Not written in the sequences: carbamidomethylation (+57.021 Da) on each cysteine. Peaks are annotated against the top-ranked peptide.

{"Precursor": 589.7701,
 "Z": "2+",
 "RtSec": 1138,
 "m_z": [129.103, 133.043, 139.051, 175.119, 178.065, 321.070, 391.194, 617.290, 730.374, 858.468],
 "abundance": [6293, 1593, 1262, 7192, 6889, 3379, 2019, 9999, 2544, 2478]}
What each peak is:
133.04 → a1
175.12 → y1
321.07 → b2
391.19 → y3
617.29 → y5
730.37 → y6
858.47 → y7
Potential peptides: {"CCKLPESER": "99%"}
Molecular formula: C46H79N15O17S2 | Calculated monoisotopic mass: 1177.5220 Da | Share of listed intensity explained: 67% | Bonds covered: 5 of 8 | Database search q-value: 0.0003 | Taxon: Equus caballus

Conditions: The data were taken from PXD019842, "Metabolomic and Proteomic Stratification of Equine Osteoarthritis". Organism: Equus caballus. Conditions of this sample: material: synovial fluid; extract: native (no depletion). Protease for the digest: trypsin. Measurements were performed with Q Exactive as the instrument.